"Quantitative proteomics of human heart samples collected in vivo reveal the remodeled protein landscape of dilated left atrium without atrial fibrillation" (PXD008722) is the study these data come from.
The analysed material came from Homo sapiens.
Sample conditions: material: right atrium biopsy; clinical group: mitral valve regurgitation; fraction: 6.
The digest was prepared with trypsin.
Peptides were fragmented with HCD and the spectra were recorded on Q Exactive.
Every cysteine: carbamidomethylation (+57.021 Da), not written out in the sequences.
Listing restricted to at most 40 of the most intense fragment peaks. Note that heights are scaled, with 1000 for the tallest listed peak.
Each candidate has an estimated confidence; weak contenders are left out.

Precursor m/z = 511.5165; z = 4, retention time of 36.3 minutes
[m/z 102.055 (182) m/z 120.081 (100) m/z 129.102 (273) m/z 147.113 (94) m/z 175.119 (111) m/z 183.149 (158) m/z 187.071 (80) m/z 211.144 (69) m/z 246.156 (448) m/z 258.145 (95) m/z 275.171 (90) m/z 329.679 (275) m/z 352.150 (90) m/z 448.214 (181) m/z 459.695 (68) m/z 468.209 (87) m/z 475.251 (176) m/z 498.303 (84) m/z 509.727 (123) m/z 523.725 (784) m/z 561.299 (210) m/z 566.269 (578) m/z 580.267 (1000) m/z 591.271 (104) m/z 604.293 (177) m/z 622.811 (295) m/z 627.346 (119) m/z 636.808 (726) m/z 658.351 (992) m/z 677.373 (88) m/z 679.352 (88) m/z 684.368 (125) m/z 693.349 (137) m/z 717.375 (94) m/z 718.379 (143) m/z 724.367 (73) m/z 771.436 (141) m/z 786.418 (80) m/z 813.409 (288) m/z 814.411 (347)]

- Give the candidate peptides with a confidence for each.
  CRRDDGTGQLLLPLSDAR
Chance of being right: 99%

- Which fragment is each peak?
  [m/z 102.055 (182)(?) m/z 120.081 (100)(?) m/z 129.102 (273)(?) m/z 147.113 (94)(?) m/z 175.119 (111)(y1) m/z 183.149 (158)(int LP-CO) m/z 187.071 (80)(int DA) m/z 211.144 (69)(int LP) m/z 246.156 (448)(y2) m/z 258.145 (95)(?) m/z 275.171 (90)(?) m/z 329.679 (275)(y6++) m/z 352.150 (90)(b5++) m/z 448.214 (181)(y4) m/z 459.695 (68)(b8++) m/z 468.209 (87)(?) m/z 475.251 (176)(?) m/z 498.303 (84)(?) m/z 509.727 (123)(?) m/z 523.725 (784)(b9++) m/z 561.299 (210)(y5) m/z 566.269 (578)(?) m/z 580.267 (1000)(b10++) m/z 591.271 (104)(?) m/z 604.293 (177)(?) m/z 622.811 (295)(?) m/z 627.346 (119)(?) m/z 636.808 (726)(b11++) m/z 658.351 (992)(y6) m/z 677.373 (88)(?) m/z 679.352 (88)(?) m/z 684.368 (125)(?) m/z 693.349 (137)(b12++) m/z 717.375 (94)(?) m/z 718.379 (143)(?) m/z 724.367 (73)(?) m/z 771.436 (141)(y7) m/z 786.418 (80)(?) m/z 813.409 (288)(?) m/z 814.411 (347)(?)]
Probably co-isolated: VRELEGELEAEQK (3+), giving y1 147.113, y2 275.171, y4 475.251, b4 498.303, y5 604.293, b5 627.346, b6 684.368, y6 717.375, b7 813.409